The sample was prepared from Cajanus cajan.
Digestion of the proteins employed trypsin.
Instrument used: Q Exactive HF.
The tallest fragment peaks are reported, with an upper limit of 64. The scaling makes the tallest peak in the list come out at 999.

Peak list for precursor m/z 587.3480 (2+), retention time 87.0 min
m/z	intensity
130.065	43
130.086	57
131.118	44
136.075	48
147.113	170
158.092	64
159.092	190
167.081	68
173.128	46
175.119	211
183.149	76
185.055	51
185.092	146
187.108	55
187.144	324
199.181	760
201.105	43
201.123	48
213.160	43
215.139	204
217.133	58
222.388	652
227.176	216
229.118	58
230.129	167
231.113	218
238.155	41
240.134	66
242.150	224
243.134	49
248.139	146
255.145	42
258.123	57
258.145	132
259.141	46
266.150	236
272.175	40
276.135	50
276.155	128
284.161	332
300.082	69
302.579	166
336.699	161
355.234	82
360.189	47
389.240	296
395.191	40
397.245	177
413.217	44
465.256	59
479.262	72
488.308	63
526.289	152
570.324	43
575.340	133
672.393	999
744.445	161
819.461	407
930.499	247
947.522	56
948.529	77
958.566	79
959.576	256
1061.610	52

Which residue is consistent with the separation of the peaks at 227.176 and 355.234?
The step is 128.058; glutamine (Q) has residue mass 128.059 and matches it.

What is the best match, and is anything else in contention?
LLQFPSVLEK
Est. probability: 99%

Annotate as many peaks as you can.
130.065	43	?
130.086	57	y1-17
131.118	44	?
136.075	48	?
147.113	170	y1
158.092	64	?
159.092	190	?
167.081	68	int. PS-18
173.128	46	?
175.119	211	?
183.149	76	?
185.055	51	?
185.092	146	int. PS
187.108	55	int. SV
187.144	324	?
199.181	760	a2
201.105	43	?
201.123	48	?
213.160	43	int. VL
215.139	204	int. LE-28
217.133	58	?
222.388	652	?
227.176	216	b2
229.118	58	?
230.129	167	?
231.113	218	?
238.155	41	?
240.134	66	?
242.150	224	int. LQ
243.134	49	int. LE
248.139	146	int. QF-28
255.145	42	?
258.123	57	?
258.145	132	y2-18
259.141	46	?
266.150	236	int. PSV-18
272.175	40	?
276.135	50	int. QF
276.155	128	y2
284.161	332	int. PSV
300.082	69	?
302.579	166	?
336.699	161	y6^2+
355.234	82	b3
360.189	47	?
389.240	296	y3
395.191	40	?
397.245	177	int. PSVL
413.217	44	?
465.256	59	y8-18^2+
479.262	72	?
488.308	63	y4
526.289	152	int. PSVLE
570.324	43	?
575.340	133	y5
672.393	999	y6
744.445	161	?
819.461	407	y7
930.499	247	y8-17
947.522	56	y8
948.529	77	?
958.566	79	?
959.576	256	?
1061.610	52	?